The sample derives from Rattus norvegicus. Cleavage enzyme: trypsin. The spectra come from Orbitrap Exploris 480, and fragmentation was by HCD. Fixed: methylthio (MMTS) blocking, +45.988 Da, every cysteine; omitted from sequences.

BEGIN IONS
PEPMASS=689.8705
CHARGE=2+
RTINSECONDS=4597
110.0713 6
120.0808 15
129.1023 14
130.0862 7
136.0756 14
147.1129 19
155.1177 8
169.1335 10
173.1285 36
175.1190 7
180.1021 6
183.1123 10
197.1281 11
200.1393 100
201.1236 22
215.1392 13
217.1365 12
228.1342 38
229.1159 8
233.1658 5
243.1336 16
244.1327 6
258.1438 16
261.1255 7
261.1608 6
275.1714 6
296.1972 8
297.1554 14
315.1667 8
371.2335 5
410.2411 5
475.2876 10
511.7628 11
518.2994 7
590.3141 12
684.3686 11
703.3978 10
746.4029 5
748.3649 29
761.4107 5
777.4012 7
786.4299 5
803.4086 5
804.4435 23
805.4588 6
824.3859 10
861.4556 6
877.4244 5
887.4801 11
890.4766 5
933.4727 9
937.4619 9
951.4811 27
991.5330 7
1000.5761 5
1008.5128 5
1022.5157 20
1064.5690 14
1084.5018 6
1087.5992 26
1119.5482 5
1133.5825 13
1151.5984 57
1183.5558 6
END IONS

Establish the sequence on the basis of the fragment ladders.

The precursor appears at m/z 689.8705 with charge 2+; its neutral mass is 1377.726 Da.

The y ions, taken from the C-terminus, build up from water plus a proton (19.018):
y1 147.1129: +128.0951 = K
y2 275.1714: +128.0585 = Q
y4 475.2876: +200.1162 = a gap, perhaps L/I + S, or T + V
y5 590.3141: +115.0265 = D
y6 703.3978: +113.0837 = L/I
y7 804.4435: +101.0457 = T
y8 951.4811: +147.0376 = M(+15.99)
y9 1064.5690: +113.0879 = L/I
y10 1151.5984: +87.0294 = S
From the final y ion to the full peptide (MH+): 227.14 = a gap, perhaps A + R, or L/I + N, or Q + V

b series, N-terminal residue first, counted from a proton (1.007):
b2 228.1342: +227.1269 = a gap, perhaps A + R, or L/I + N, or Q + V
b3 315.1667: +87.0325 = S

What the steps support is [gap 227.1269]SLM[Oxidation]TLD[gap 200.1162]QK; they leave the rest open. Leu and Ile weigh the same, so both are written L.

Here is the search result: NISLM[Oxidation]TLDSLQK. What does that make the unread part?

Gap 227.1269 -> NI (227.127)
Gap 200.1162 -> SL (200.116)
The whole peptide comes to 1377.717 Da, against 1377.726 measured.

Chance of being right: 99%
What each peak is: a2 = 200.1393; y10 = 1151.5984; b2 = 228.1342; internal-IS-CO = 173.1285; y8 = 951.4811; y10-CH4SO = 1087.5992; y7 = 804.4435; internal-IS = 201.1236; y1 = 147.1129; y2-NH3 = 258.1438; y9 = 1064.5690; b3-H2O = 297.1554; y1-H2O = 129.1023; y10-H2O = 1133.5825; internal-TL = 215.1392; y5 = 590.3141; y8-CH4SO = 887.4801; internal-TL-H2O = 197.1281; y4 = 475.2876; y6 = 703.3978; internal-IS-H2O = 183.1123; y8-H2O = 933.4727; b3 = 315.1667; y1-NH3 = 130.0862; internal-LM[Oxidation] = 261.1255; y2 = 275.1714; b4-H2O = 410.2411; y7-H2O = 786.4299